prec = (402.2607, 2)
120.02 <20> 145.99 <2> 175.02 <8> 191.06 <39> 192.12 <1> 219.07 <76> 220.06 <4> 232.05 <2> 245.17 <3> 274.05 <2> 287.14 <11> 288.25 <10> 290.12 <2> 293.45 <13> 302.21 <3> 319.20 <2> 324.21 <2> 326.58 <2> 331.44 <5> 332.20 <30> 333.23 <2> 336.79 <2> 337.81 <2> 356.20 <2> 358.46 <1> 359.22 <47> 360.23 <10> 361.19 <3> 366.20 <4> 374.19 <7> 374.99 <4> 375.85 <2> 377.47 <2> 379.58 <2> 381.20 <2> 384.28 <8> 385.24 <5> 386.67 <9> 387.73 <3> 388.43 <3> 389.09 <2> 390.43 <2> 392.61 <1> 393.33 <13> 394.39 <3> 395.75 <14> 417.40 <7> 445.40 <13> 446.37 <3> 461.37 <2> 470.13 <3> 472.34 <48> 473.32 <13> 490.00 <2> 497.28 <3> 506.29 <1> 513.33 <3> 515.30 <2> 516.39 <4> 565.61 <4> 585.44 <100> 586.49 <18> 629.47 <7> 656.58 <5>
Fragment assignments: 191.06 is a2+, 219.07 is b2+, 288.25 is y2+, 293.45 is y5++, 332.20 is b3+, 359.22 is y3+, 360.23 is y3+ isotope, 393.33 is parent-H2O++, 445.40 is b4+, 446.37 is b4+ isotope, 472.34 is y4+, 473.32 is y4+ isotope, 516.39 is b5+, 585.44 is y5+, 586.49 is y5+ isotope, 629.47 is b6+
Best hit: FALLAIR
Confidence: 99%
Other possibilities: none
Molecular formula: C39H66N10O8
Theoretical neutral mass: 802.5065 Da
Precursor mass error: +0.4 ppm
Intensity explained: 70%
Bonds covered: 5 of 6
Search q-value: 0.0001
From protein: Optic atrophy 3 protein (OPA3) (Tb11.02.4680, Q384Y5)
Species: Trypanosoma brucei
Observed mass: 802.507 Da
Residues the ladder does not order: F1-A2

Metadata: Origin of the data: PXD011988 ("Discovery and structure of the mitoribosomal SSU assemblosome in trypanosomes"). The sample was taken from Trypanosoma brucei brucei TREU927. Sample conditions: strain: TREU927; material: affinity-purified mitoribosomal small subunit assembly intermediate. The digesting enzyme was trypsin. Source instrument: LTQ Orbitrap Elite. Low-resolution MS/MS; allow 0.5 m/z on fragment masses.